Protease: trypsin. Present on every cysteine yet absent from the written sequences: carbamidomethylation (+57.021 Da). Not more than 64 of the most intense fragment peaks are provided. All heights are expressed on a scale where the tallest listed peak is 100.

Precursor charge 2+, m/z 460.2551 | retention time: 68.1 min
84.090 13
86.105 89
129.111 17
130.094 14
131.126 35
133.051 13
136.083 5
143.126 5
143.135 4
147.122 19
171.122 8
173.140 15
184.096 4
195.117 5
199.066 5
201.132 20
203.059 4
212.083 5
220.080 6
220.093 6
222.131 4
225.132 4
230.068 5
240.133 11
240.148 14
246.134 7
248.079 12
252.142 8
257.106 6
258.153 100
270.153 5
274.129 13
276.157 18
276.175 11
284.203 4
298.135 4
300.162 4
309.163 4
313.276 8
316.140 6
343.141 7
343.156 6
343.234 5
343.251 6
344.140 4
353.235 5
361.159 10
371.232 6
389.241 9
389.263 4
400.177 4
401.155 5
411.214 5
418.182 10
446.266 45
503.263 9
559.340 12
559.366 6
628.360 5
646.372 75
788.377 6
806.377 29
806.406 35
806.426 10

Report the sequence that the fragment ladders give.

The precursor has m/z 460.2551 and charge 2+, which gives a neutral mass of 918.496 Da.

Start at 19.018 (water plus a proton) and follow the y series from the C-terminus:
y2 276.157: +257.139 = a gap consistent with E + K, or R + T
y3 389.241: +113.084 = L/I
y4 446.266: +57.025 = G
y5 559.340: +113.074 = L/I
y6 646.372: +87.032 = S
y7 806.406: +160.034 = C(+57.02)
Going from the last y ion to the whole peptide (MH+): 113.10 = L/I

Result: LCSLGL{257.139}, incomplete where a mass is shown. Leu and Ile weigh the same, so both are written L.

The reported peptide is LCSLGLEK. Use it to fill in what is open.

257.139 Da is EK, whose residues add up to 257.138.
Calculated mass 918.484 Da; observed 918.496 Da.

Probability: 99%
Fragment ions: 646.37 y6, 446.27 y4, 806.41 y7, 276.16 y2, 559.34 y5, 361.16 b3, 389.24 y3, 343.14 b3-H2O, 371.23 y3-H2O, 628.36 y6-H2O